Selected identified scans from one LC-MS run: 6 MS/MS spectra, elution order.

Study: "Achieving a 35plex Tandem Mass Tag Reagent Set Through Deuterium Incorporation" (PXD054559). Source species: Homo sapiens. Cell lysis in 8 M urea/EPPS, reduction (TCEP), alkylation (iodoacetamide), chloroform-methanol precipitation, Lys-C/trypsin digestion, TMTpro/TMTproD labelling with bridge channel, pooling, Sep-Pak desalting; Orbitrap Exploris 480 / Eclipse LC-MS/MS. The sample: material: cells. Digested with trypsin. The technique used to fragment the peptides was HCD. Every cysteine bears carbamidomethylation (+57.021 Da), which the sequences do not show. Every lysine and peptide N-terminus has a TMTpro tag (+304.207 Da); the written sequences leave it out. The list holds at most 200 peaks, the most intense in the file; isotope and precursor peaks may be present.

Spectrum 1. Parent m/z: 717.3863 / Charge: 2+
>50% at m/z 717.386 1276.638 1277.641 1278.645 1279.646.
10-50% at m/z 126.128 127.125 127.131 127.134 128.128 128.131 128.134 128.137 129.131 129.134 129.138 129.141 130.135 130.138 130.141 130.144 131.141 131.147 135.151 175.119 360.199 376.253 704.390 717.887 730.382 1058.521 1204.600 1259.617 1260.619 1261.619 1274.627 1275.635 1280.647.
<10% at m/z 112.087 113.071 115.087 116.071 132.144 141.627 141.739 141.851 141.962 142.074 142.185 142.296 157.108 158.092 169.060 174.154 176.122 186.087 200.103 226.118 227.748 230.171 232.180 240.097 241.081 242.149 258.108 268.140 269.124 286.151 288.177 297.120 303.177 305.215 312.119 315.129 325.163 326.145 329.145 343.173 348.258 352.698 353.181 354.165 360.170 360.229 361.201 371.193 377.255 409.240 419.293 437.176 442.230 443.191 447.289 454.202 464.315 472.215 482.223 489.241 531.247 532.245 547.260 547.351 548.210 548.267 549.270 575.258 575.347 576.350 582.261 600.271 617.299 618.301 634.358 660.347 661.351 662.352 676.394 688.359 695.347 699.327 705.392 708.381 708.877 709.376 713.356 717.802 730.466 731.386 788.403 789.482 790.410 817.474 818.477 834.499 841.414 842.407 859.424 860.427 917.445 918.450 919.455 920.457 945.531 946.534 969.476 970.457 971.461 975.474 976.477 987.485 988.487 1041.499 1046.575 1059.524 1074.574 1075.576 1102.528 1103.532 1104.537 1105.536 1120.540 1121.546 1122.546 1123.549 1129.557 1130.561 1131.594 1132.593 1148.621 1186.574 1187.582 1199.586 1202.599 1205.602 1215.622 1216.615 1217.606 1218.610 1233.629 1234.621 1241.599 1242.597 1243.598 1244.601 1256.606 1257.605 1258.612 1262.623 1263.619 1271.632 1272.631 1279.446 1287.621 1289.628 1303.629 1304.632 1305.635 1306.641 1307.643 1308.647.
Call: AAQELQEGQR (firm, 99%)
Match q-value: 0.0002
Protein: Cystathionine beta-synthase (CBS, P35520)
Taxon: Homo sapiens
Fragment ions: 112.087 imm. R-NH3 | 126.128 reporter ion | 127.125 reporter ion | 127.131 reporter ion | 127.134 reporter ion | 128.128 reporter ion | 128.131 reporter ion | 128.134 reporter ion | 128.137 reporter ion | 129.131 reporter ion | 129.134 reporter ion | 129.138 reporter ion | 129.141 reporter ion | 130.135 reporter ion | 130.138 reporter ion | 130.141 reporter ion | 130.144 reporter ion | 131.141 reporter ion | 131.147 reporter ion | 132.144 reporter ion | 135.151 reporter ion | 157.108 y1-H2O | 158.092 y1-NH3 | 175.119 y1 | 176.122 y1 isotope | 286.151 y2-NH3 | 297.120 int QEG-H2O | 303.177 y2 | 305.215 cleaved tag | 315.129 int QEG | 329.145 int AQE | 343.173 y3-NH3 | 348.258 a1 | 353.181 int QEL-H2O | 360.199 y3 | 361.201 y3 isotope | 371.193 int QEL | 376.253 b1 | 377.255 b1 isotope | 419.293 a2 | 442.230 int AQEL | 443.191 int QEGQ | 447.289 b2 | 472.215 y4-NH3 | 489.241 y4 | 547.351 a3 | 575.347 b3 | 576.350 b3 isotope | 600.271 y5-NH3 | 617.299 y5 | 618.301 y5 isotope | 676.394 a4 | 704.390 b4 | 705.392 b4 isotope | 708.381 p-H2O²⁺ | 708.877 p-NH3²⁺ | 709.376 p-NH3²⁺ isotope | 713.356 y6-NH3 | 717.386 p²⁺ | 717.887 p²⁺ isotope | 730.382 y6 | 731.386 y6 isotope | 789.482 a5 | 817.474 b5 | 818.477 b5 isotope | 841.414 y7-H2O | 842.407 y7-NH3 | 859.424 y7 | 860.427 y7 isotope | 945.531 b6 | 946.534 b6 isotope | 969.476 y8-H2O | 970.457 y8-NH3 | 971.461 y8-NH3 isotope | 987.485 y8 | 988.487 y8 isotope | 1041.499 y9-NH3 | 1046.575 a7 | 1058.521 y9 | 1059.524 y9 isotope | 1074.574 b7 | 1075.576 b7 isotope | 1131.594 b8 | 1132.593 b8 isotope

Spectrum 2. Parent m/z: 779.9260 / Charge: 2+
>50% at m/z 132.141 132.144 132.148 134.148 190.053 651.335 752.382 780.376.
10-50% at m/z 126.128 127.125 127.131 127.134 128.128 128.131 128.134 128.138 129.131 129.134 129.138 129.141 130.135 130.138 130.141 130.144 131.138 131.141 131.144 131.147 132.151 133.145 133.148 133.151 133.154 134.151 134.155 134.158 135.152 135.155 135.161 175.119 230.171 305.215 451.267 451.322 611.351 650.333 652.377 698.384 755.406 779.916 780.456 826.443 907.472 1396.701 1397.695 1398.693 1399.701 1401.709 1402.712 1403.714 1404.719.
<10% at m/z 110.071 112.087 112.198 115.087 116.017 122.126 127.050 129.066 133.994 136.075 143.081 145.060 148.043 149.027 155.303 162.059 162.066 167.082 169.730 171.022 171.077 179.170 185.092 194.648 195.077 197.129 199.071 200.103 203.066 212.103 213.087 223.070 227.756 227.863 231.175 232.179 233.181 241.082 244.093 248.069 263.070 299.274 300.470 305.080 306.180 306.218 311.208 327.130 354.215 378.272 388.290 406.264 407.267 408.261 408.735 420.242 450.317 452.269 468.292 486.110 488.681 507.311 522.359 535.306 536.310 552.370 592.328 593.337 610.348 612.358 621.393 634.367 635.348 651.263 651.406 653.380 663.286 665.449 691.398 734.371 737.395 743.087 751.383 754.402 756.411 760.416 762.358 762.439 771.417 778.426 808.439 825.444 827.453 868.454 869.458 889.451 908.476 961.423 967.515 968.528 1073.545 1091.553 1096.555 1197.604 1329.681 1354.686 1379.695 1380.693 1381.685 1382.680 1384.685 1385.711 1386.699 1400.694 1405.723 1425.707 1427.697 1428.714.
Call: GTEVSEPSPPVR (firm, 99%)
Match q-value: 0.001
Protein: RNA polymerase II subunit A C-terminal domain phosphatase (CTDP1, Q9Y5B0)
Taxon: Homo sapiens
Fragment ions: 112.087 imm. R-NH3 | 126.128 reporter ion | 127.125 reporter ion | 127.131 reporter ion | 127.134 reporter ion | 128.128 reporter ion | 128.131 reporter ion | 128.134 reporter ion | 128.138 reporter ion | 129.131 reporter ion | 129.134 reporter ion | 129.138 reporter ion | 129.141 reporter ion | 130.135 reporter ion | 130.138 reporter ion | 130.141 reporter ion | 130.144 reporter ion | 131.138 reporter ion | 131.141 reporter ion | 131.144 reporter ion | 131.147 reporter ion | 132.141 reporter ion | 132.144 reporter ion | 132.148 reporter ion | 132.151 reporter ion | 133.145 reporter ion | 133.148 reporter ion | 133.151 reporter ion | 133.154 reporter ion | 134.148 reporter ion | 134.151 reporter ion | 134.155 reporter ion | 134.158 reporter ion | 135.152 reporter ion | 135.155 reporter ion | 135.161 reporter ion | 175.119 y1 | 305.215 cleaved tag | 306.218 cleaved tag isotope | 354.215 y3-NH3 | 451.267 y4-NH3 | 452.269 y4-NH3 isotope | 468.292 y4 | 592.328 b3 | 634.367 y6-H2O | 635.348 y6-NH3 | 652.377 y6 | 653.380 y6 isotope | 691.398 b4 | 760.416 b5-H2O | 771.417 p-NH3²⁺ | 868.454 y8 | 869.458 y8 isotope | 889.451 b6-H2O | 907.472 b6 | 908.476 b6 isotope | 967.515 y9 | 1073.545 b8-H2O | 1091.553 b8 | 1096.555 y10 | 1197.604 y11

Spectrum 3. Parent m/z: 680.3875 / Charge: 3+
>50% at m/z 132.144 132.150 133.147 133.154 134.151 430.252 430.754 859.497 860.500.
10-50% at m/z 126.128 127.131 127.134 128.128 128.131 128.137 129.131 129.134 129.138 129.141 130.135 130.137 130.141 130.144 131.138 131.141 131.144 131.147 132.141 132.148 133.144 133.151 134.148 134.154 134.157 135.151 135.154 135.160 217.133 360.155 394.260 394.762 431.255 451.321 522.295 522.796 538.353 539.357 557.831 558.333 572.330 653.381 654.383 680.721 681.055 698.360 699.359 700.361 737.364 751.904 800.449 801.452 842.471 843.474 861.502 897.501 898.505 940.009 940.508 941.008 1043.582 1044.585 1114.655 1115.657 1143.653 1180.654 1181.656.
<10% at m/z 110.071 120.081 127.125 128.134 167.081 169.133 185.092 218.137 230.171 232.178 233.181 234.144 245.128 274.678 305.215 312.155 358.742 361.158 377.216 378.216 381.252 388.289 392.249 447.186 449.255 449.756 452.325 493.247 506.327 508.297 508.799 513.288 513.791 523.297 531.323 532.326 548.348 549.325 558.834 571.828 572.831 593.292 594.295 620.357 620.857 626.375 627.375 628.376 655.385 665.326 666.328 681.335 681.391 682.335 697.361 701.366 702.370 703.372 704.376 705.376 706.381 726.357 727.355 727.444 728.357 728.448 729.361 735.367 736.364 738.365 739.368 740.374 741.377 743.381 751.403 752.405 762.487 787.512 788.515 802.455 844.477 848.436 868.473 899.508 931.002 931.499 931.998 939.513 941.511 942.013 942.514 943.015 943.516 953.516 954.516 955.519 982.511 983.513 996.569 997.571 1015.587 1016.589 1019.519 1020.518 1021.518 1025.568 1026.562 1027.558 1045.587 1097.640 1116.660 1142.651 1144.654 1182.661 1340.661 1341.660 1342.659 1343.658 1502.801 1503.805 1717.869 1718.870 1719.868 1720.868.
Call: SRPVDPSVPFDSK (firm, 99%)
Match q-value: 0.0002
Protein: NADPH:adrenodoxin oxidoreductase, mitochondrial (FDXR, P22570)
Taxon: Homo sapiens
Fragment ions: 120.081 imm. F | 126.128 reporter ion | 127.125 reporter ion | 127.131 reporter ion | 127.134 reporter ion | 128.128 reporter ion | 128.131 reporter ion | 128.134 reporter ion | 128.137 reporter ion | 129.131 reporter ion | 129.134 reporter ion | 129.138 reporter ion | 129.141 reporter ion | 130.135 reporter ion | 130.137 reporter ion | 130.141 reporter ion | 130.144 reporter ion | 131.138 reporter ion | 131.141 reporter ion | 131.144 reporter ion | 131.147 reporter ion | 132.141 reporter ion | 132.144 reporter ion | 132.148 reporter ion | 132.150 reporter ion | 133.144 reporter ion | 133.147 reporter ion | 133.151 reporter ion | 133.154 reporter ion | 134.148 reporter ion | 134.151 reporter ion | 134.154 reporter ion | 134.157 reporter ion | 135.151 reporter ion | 135.154 reporter ion | 135.160 reporter ion | 167.081 int PS-H2O | 185.092 int PS | 217.133 int PF-CO | 218.137 int PF-CO isotope | 245.128 int PF | 274.678 b2²⁺ | 305.215 cleaved tag | 312.155 int PVD | 360.155 int PFD | 361.158 int PFD isotope | 392.249 b1 | 430.252 b5²⁺ | 430.754 b5²⁺ isotope | 431.255 b5²⁺ 2nd isotope | 447.186 int PFDS | 449.255 y5²⁺ | 449.756 y5²⁺ isotope | 451.321 y1 | 452.325 y1 isotope | 513.288 b7-H2O²⁺ | 513.791 b7-H2O²⁺ isotope | 522.295 b7²⁺ | 522.796 b7²⁺ isotope | 523.297 b7²⁺ 2nd isotope | 531.323 b2-NH3 | 532.326 b2-NH3 isotope | 538.353 y2 | 539.357 y2 isotope | 548.348 b2 | 571.828 b8²⁺ | 620.357 b9²⁺ | 653.381 y3 | 654.383 y3 isotope | 655.385 y3 2nd isotope | 727.444 b4-NH3 | 728.448 b4-NH3 isotope | 751.403 b11²⁺ | 800.449 y4 | 801.452 y4 isotope | 802.455 y4 2nd isotope | 842.471 b5-NH3 | 843.474 b5-NH3 isotope | 844.477 b5-NH3 2nd isotope | 859.497 b5 | 860.500 b5 isotope | 861.502 b5 2nd isotope | 897.501 y5 | 898.505 y5 isotope | 899.508 y5 2nd isotope | 996.569 y6 | 997.571 y6 isotope | 1015.587 a7 | 1016.589 a7 isotope | 1025.568 b7-H2O | 1026.562 b7-NH3 | 1027.558 b7-NH3 isotope | 1043.582 b7 | 1044.585 b7 isotope | 1045.587 b7 2nd isotope | 1114.655 a8 | 1115.657 a8 isotope | 1116.660 a8 2nd isotope | 1142.651 b8 | 1180.654 y8

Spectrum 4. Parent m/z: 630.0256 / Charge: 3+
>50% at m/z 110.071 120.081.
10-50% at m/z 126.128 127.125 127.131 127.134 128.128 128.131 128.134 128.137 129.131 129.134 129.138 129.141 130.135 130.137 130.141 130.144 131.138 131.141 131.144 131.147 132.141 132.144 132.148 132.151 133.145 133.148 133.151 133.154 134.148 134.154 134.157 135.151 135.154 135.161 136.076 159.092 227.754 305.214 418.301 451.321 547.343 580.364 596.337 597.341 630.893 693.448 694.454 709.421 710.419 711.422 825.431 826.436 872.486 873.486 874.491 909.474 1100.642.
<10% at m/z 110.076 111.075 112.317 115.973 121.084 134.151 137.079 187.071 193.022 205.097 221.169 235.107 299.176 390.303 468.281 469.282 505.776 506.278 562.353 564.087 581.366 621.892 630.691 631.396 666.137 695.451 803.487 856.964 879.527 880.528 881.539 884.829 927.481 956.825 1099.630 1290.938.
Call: YQLYHWLEK (firm, 99%)
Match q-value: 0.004
Protein: DmX-like protein 1 (DMXL1, Q9Y485)
Taxon: Homo sapiens
Fragment ions: 110.071 imm. H | 111.075 imm. H isotope | 126.128 reporter ion | 127.125 reporter ion | 127.131 reporter ion | 127.134 reporter ion | 128.128 reporter ion | 128.131 reporter ion | 128.134 reporter ion | 128.137 reporter ion | 129.131 reporter ion | 129.134 reporter ion | 129.138 reporter ion | 129.141 reporter ion | 130.135 reporter ion | 130.137 reporter ion | 130.141 reporter ion | 130.144 reporter ion | 131.138 reporter ion | 131.141 reporter ion | 131.144 reporter ion | 131.147 reporter ion | 132.141 reporter ion | 132.144 reporter ion | 132.148 reporter ion | 132.151 reporter ion | 133.145 reporter ion | 133.148 reporter ion | 133.151 reporter ion | 133.154 reporter ion | 134.148 reporter ion | 134.151 reporter ion | 134.154 reporter ion | 134.157 reporter ion | 135.151 reporter ion | 135.154 reporter ion | 135.161 reporter ion | 136.076 imm. Y | 159.092 imm. W | 305.214 cleaved tag | 451.321 y1 | 468.281 b1 | 562.353 y2-H2O | 580.364 y2 | 581.366 y2 isotope | 596.337 b2 | 597.341 b2 isotope | 693.448 y3 | 694.454 y3 isotope | 709.421 b3 | 710.419 b3 isotope | 711.422 b3 2nd isotope | 872.486 b4 | 879.527 y4 | 880.528 y4 isotope | 881.539 y4 2nd isotope

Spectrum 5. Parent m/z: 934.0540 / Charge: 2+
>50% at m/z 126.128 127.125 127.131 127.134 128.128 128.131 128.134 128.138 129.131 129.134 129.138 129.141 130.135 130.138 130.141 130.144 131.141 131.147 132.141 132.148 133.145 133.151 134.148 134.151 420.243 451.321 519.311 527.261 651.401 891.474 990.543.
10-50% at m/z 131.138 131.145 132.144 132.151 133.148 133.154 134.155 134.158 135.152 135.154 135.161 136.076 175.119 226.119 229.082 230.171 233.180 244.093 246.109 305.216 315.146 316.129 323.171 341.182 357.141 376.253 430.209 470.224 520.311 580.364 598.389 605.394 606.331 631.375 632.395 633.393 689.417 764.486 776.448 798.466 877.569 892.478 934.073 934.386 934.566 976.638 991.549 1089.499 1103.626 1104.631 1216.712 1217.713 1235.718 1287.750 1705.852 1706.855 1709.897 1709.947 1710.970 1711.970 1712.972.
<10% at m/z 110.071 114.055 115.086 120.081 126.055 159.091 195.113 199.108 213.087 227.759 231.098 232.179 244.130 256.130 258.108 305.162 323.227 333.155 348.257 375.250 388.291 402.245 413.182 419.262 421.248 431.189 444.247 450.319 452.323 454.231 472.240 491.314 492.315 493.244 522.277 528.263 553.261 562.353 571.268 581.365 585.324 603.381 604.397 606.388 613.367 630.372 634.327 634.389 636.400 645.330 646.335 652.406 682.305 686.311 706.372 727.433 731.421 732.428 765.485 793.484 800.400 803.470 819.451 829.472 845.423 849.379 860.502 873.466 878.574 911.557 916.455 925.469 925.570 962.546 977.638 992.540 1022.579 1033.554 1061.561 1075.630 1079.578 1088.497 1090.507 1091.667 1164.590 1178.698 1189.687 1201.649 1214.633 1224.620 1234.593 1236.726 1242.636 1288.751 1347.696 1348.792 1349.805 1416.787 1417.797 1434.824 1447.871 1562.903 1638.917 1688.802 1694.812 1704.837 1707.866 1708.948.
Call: DVIGSDVLLAEK (firm, 99%)
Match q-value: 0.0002
Protein: TBC1 domain family member 25 (TBC1D25, Q3MII6)
Taxon: Homo sapiens
Fragment ions: 126.128 reporter ion | 127.125 reporter ion | 127.131 reporter ion | 127.134 reporter ion | 128.128 reporter ion | 128.131 reporter ion | 128.134 reporter ion | 128.138 reporter ion | 129.131 reporter ion | 129.134 reporter ion | 129.138 reporter ion | 129.141 reporter ion | 130.135 reporter ion | 130.138 reporter ion | 130.141 reporter ion | 130.144 reporter ion | 131.138 reporter ion | 131.141 reporter ion | 131.145 reporter ion | 131.147 reporter ion | 132.141 reporter ion | 132.144 reporter ion | 132.148 reporter ion | 132.151 reporter ion | 133.145 reporter ion | 133.148 reporter ion | 133.151 reporter ion | 133.154 reporter ion | 134.148 reporter ion | 134.151 reporter ion | 134.155 reporter ion | 134.158 reporter ion | 135.152 reporter ion | 135.154 reporter ion | 135.161 reporter ion | 305.216 cleaved tag | 420.243 b1 | 421.248 b1 isotope | 451.321 y1 | 452.323 y1 isotope | 491.314 a2 | 492.315 a2 isotope | 519.311 b2 | 520.311 b2 isotope | 562.353 y2-H2O | 580.364 y2 | 581.365 y2 isotope | 604.397 a3 | 632.395 b3 | 633.393 y3-H2O | 651.401 y3 | 652.406 y3 isotope | 689.417 b4 | 764.486 y4 | 765.485 y4 isotope | 776.448 b5 | 873.466 b6-H2O | 877.569 y5 | 878.574 y5 isotope | 891.474 b6 | 892.478 b6 isotope | 962.546 a7 | 976.638 y6 | 977.638 y6 isotope | 990.543 b7 | 991.549 b7 isotope | 1075.630 a8 | 1091.667 y7 | 1103.626 b8 | 1104.631 b8 isotope | 1178.698 y8 | 1216.712 b9 | 1217.713 b9 isotope | 1235.718 y9 | 1236.726 y9 isotope | 1287.750 b10 | 1288.751 b10 isotope | 1348.792 y10 | 1349.805 y10 isotope | 1416.787 b11 | 1417.797 b11 isotope | 1447.871 y11

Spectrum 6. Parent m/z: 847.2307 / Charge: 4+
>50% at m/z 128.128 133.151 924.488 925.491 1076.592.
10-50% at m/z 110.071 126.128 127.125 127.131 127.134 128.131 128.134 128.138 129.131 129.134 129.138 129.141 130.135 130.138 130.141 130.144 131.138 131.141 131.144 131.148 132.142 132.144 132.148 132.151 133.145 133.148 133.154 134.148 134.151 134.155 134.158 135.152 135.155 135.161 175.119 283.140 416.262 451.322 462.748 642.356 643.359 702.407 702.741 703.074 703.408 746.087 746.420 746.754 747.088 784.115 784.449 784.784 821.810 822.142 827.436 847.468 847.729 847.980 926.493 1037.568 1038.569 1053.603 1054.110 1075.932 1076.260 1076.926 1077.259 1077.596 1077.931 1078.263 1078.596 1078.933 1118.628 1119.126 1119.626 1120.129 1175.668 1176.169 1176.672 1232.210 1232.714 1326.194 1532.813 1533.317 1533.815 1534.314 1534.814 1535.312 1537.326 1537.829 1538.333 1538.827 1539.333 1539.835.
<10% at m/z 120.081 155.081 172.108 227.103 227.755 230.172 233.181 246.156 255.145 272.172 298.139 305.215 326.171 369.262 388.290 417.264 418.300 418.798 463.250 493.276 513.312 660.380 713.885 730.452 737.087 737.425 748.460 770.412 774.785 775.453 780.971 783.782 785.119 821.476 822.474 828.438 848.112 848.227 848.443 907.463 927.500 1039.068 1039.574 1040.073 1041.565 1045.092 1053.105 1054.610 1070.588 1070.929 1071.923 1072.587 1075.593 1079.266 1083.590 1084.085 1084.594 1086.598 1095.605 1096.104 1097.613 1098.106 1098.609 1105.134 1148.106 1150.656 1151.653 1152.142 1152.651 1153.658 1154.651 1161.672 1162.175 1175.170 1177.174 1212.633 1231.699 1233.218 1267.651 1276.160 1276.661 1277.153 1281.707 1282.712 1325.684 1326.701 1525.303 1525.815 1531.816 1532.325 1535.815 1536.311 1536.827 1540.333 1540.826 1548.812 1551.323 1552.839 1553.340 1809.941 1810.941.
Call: KVQQELSRPGMLEMLLPGQPEAVAR (firm, 99%)
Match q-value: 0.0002
Protein: Glutathione synthetase (GSS, P48637)
Taxon: Homo sapiens
Fragment ions: 126.128 reporter ion | 127.125 reporter ion | 127.131 reporter ion | 127.134 reporter ion | 128.128 reporter ion | 128.131 reporter ion | 128.134 reporter ion | 128.138 reporter ion | 129.131 reporter ion | 129.134 reporter ion | 129.138 reporter ion | 129.141 reporter ion | 130.135 reporter ion | 130.138 reporter ion | 130.141 reporter ion | 130.144 reporter ion | 131.138 reporter ion | 131.141 reporter ion | 131.144 reporter ion | 131.148 reporter ion | 132.142 reporter ion | 132.144 reporter ion | 132.148 reporter ion | 132.151 reporter ion | 133.145 reporter ion | 133.148 reporter ion | 133.151 reporter ion | 133.154 reporter ion | 134.148 reporter ion | 134.151 reporter ion | 134.155 reporter ion | 134.158 reporter ion | 135.152 reporter ion | 135.155 reporter ion | 135.161 reporter ion | 175.119 y1 | 246.156 y2 | 283.140 int PGQ | 298.139 int PEA | 305.215 cleaved tag | 369.262 b1²⁺ | 416.262 y4 | 417.264 y4 isotope | 418.798 b2²⁺ | 462.748 y9²⁺ | 463.250 y9²⁺ isotope | 642.356 y6 | 643.359 y6 isotope | 702.407 b13³⁺ | 702.741 b13³⁺ isotope | 703.074 b13³⁺ 2nd isotope | 703.408 b13³⁺ 3rd isotope | 746.087 b14³⁺ | 746.420 b14³⁺ isotope | 746.754 b14³⁺ 2nd isotope | 747.088 b14³⁺ 3rd isotope | 770.412 y7 | 780.971 b8-NH3²⁺ | 783.782 b15³⁺ | 821.476 b16³⁺ | 827.436 y8 | 828.438 y8 isotope | 907.463 y9-NH3 | 924.488 y9 | 925.491 y9 isotope | 926.493 y9 2nd isotope | 927.500 y9 3rd isotope | 1037.568 y10 | 1038.569 y10 isotope | 1039.574 y10 2nd isotope | 1053.105 b13²⁺ | 1118.628 b14²⁺ | 1119.126 b14²⁺ isotope | 1119.626 b14²⁺ 2nd isotope | 1120.129 b14²⁺ 3rd isotope | 1150.656 y11 | 1151.653 y11 isotope | 1152.651 y11 2nd isotope | 1153.658 y11 3rd isotope | 1175.170 b15²⁺ | 1175.668 b15²⁺ isotope | 1176.169 b15²⁺ 2nd isotope | 1176.672 b15²⁺ 3rd isotope | 1231.699 b16²⁺ | 1281.707 y12 | 1282.712 y12 isotope